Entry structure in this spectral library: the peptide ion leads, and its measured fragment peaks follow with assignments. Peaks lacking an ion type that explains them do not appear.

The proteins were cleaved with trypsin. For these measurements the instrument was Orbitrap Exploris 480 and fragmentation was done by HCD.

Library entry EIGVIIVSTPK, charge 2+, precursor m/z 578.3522
129.102 405 y(1)-H2O
130.086 24 y(1)-NH3
143.118 53 internal-IG-CO
147.113 102 y(1)
157.098 31 internal-GV
171.113 41 internal-IG
185.165 36 internal-VI-CO
199.180 163 internal-II-CO
213.160 48 internal-VI
215.139 999 a(2)
225.124 188 b(2)-H2O
226.155 53 y(2)-H2O
227.176 116 internal-II
243.134 133 b(2)
244.165 433 y(2)
270.181 131 internal-IGV
282.145 120 b(3)-H2O
300.156 160 b(3)
326.243 52 internal-VII
345.214 106 y(3)
371.230 67 a(4)
381.213 183 b(4)-H2O
383.263 58 internal-IGVI
399.225 59 b(4)
414.232 31 y(4)-H2O
432.244 167 y(4)
494.296 68 b(5)-H2O
531.313 275 y(5)
644.397 425 y(6)
757.481 592 y(7)
856.554 51 y(8)
913.571 469 y(9)
Match probability: 99%

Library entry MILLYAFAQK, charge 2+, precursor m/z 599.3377
120.081 344 imm. F
129.102 208 y(1)-H2O
130.086 54 y(1)-NH3
136.076 181 imm. Y
147.114 127 y(1)
217.137 999 a(2)
245.132 390 b(2)
258.146 95 y(2)-NH3
275.173 81 y(2)
346.210 122 y(3)
358.216 113 b(3)
382.178 74 internal-YAF
493.277 145 y(4)
564.317 130 y(5)
727.377 290 y(6)
840.468 177 y(7)
953.547 242 y(8)
Match probability: 99%

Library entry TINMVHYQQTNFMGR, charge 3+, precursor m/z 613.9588
120.081 60 imm. F
136.076 138 imm. Y
175.120 57 y(1)
187.144 999 a(2)
215.139 109 b(2)
218.096 80 internal-NM-CO
228.134 27 internal-IN
232.140 36 y(2)
237.135 47 internal-VH
246.090 98 internal-NM
247.114 27 y(4)-NH3^2+
273.134 23 internal-HY-CO
301.130 45 internal-HY
329.183 30 b(3)
345.159 55 internal-NMV
363.181 34 y(3)
443.194 61 b(4)-NH3
482.217 69 internal-NMVH
510.247 41 y(4)
624.289 70 y(5)
632.789 53 y(10)-NH3^2+
641.293 159 y(10)^2+
690.828 38 y(11)^2+
725.336 89 y(6)
804.857 62 b(13)^2+
813.366 117 y(13)^2+
853.396 84 y(7)
964.432 41 y(8)-NH3
981.455 161 y(8)
1127.495 31 y(9)-NH3
1144.520 259 y(9)
1281.579 172 y(10)
1380.638 27 y(11)
Match probability: 99%

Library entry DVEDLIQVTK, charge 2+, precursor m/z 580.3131
129.102 114 y(1)-H2O
130.086 77 y(1)-NH3
147.113 134 y(1)
187.108 999 a(2)
201.123 69 internal-VT
215.102 227 b(2)
229.118 42 internal-VE
242.149 49 internal-IQ
245.077 67 internal-ED
248.160 93 y(2)
342.203 35 internal-DLI
344.142 47 b(3)
347.228 77 y(3)
358.161 57 internal-EDL
457.274 30 y(4)-H2O
458.263 60 y(4)-NH3
459.169 50 b(4)
475.287 112 y(4)
588.370 102 y(5)
701.447 130 y(6)
816.480 143 y(7)
927.510 42 y(8)-H2O
945.525 224 y(8)
Match probability: 99%

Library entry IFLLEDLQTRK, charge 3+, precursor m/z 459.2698
120.081 983 imm. F
129.102 258 y(1)-H2O
130.086 70 y(1)-NH3
147.113 222 y(1)
199.180 437 internal-LL-CO
215.138 192 internal-LE-CO
227.175 175 internal-LL
233.165 999 a(2)
243.135 86 internal-LE
245.078 67 internal-ED
261.160 451 b(2)
323.206 52 y(5)^2+
358.162 106 internal-LED
374.241 62 b(3)
380.719 46 y(6)^2+
436.236 105 y(7)-H2O^2+
445.238 142 y(7)^2+
471.242 50 internal-LLED
501.782 335 y(8)^2+
532.324 183 y(4)
558.323 129 y(9)^2+
558.828 158 y(9)^2+ M+1
631.857 116 y(10)^2+
645.404 210 y(5)
760.430 402 y(6)
871.462 64 y(7)-H2O
889.473 611 y(7)
1002.559 379 y(8)
Match probability: 99%